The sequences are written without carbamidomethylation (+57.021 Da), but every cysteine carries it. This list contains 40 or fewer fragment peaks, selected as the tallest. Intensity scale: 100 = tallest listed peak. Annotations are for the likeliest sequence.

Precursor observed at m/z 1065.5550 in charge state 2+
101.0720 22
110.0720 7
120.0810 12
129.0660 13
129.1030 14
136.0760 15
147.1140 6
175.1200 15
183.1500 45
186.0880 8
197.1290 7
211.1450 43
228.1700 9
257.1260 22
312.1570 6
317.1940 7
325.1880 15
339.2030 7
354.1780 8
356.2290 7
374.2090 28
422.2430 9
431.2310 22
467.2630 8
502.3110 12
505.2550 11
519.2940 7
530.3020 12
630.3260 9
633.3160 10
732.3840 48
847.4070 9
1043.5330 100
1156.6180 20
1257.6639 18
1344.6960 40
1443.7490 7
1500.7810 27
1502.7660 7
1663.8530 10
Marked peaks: y1 +R = 175.1200; y3 +AA = 317.1940; y5 +GM = 505.2550; y6 +Q = 633.3160; y7 +V = 732.3840; y8 +D = 847.4070; y10 +PV = 1043.5330; y11 +L = 1156.6180; y12 +T = 1257.6639; y13 +S = 1344.6960; y15 +GV = 1500.7810; y16 +Y = 1663.8530; b2 +AG = 129.0660; b3 +Q = 257.1260; b4 +P = 354.1780; b5 +L = 467.2630; b6 +Y = 630.3260; a2 = 101.0720; int(PL-CO) = 183.1500; int(GQ) = 186.0880; int(PV) = 197.1290; int(PL) = 211.1450; int(PVD) = 312.1570; int(QPL) = 339.2030; int(PLY) = 374.2090; int(PLYG) = 431.2310; int(PLYGV) = 530.3020; immonium Y = 136.0760
Interpretation: AGQPLYGVSTLPVDVQGMAAR
Match probability: 0.99
Competing matches: none
Formula: C93H152N26O29S | Mass error: +0.7 ppm | Share of listed intensity explained: 84% | Taxon: Neurospora crassa | Neutral mass: 2129.095 Da | Order taken from the database: A1-G2, G7-V8, P12-V13, G17-M18

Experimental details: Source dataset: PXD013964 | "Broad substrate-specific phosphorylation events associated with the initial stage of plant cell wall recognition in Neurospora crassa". Organism(s): Neurospora crassa. Sample conditions: strain: FGSC 2489; genotype: wild type; medium: Vogel's salts, pre-grown on 2% sucrose; treatment: D-xylose; dose: 2 mM; time: 2 minute. Digestion enzyme: trypsin. Analysis was carried out on Q Exactive.